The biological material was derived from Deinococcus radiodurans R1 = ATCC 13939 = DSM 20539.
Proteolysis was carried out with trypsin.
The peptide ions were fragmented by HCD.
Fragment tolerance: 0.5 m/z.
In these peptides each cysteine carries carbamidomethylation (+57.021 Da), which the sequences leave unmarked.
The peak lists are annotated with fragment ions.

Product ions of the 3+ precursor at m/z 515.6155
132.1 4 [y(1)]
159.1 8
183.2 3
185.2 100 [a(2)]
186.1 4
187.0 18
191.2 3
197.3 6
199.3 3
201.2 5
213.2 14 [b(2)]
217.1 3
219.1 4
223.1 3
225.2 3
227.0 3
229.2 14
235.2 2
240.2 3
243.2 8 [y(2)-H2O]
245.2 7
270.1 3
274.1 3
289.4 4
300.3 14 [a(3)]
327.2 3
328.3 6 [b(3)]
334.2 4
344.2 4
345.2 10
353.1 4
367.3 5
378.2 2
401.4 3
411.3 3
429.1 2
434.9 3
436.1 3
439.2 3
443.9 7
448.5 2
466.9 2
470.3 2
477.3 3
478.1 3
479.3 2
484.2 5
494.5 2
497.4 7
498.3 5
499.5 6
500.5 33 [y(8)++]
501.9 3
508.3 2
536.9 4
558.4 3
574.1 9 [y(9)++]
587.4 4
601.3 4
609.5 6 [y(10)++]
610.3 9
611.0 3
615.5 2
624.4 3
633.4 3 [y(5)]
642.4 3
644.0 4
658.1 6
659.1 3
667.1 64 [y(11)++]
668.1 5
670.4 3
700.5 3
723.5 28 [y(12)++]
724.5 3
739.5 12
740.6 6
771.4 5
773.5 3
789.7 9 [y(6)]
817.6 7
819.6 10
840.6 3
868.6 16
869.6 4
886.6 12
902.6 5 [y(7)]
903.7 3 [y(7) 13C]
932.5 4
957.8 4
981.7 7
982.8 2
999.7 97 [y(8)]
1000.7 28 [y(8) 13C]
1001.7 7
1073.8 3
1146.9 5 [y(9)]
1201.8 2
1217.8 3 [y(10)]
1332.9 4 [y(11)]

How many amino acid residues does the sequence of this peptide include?
The peptide is 13 residues long.

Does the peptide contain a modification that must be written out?
No reportable modification.

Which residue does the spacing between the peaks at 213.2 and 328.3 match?
It works out to 115.1, which fits aspartate (D) (residue mass 115.0).

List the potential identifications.
VIDAFPIRKEDEL 0.99

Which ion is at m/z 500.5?
Peak at m/z 500.5, assigned y(8)++: the last 8 residues (PIRKEDEL), charge 2+.

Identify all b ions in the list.
b2 and b3.